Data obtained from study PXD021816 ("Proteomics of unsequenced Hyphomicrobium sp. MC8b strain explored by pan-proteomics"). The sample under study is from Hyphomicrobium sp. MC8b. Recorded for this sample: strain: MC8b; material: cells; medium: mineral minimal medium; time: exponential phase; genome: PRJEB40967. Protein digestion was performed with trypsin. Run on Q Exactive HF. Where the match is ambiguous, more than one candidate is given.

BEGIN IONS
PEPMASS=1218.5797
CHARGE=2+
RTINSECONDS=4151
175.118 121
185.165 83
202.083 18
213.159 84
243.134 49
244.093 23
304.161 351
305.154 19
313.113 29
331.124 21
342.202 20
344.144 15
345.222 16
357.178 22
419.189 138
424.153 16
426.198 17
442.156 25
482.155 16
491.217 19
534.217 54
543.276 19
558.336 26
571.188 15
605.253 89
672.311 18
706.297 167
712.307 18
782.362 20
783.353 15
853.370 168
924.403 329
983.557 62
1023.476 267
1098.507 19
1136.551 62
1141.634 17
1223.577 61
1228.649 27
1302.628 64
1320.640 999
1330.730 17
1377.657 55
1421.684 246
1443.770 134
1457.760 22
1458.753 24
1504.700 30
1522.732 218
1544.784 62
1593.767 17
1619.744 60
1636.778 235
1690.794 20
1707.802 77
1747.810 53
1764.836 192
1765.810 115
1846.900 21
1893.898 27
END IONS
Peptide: VLENSEGANTTPSIVAFTADDER
Confidence in the match: 99%
Mods: none
Molecular formula: C102H162N28O41
Monoisotopic mass: 2435.1452 Da
Intensity explained: 86%
Bond coverage: 20 of 22
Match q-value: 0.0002
From protein: Chaperone protein DnaK (dnaK, A0A1I7NT71)
Position in protein: 26-48
Order not fixed by the main ion series: V1-L2, N4-S5
Assignments:
ion	m/z
y12	1320.640
y2	304.161
y8	924.403
y9	1023.476
y13	1421.684
y15	1636.778
y14	1522.732
y17	1764.836
y7	853.370
y6	706.297
y3	419.189
y1	175.118
y5	605.253
b2	213.159
a2	185.165
y16	1707.802
y12-18	1302.628
y10	1136.551
y11	1223.577
y15-17	1619.744
y4	534.217
y17-17	1747.810
int. LE	243.134
y14-18	1504.700
int. ENS-18	313.113
y18	1893.898
int. EN	244.093
int. LEN	357.178
int. ENS	331.124
b8-18	782.362
y16-17	1690.794
b3	342.202
b11-18	1098.507
b5	543.276
int. NS	202.083
b6	672.311
b7-17	712.307
b8-17	783.353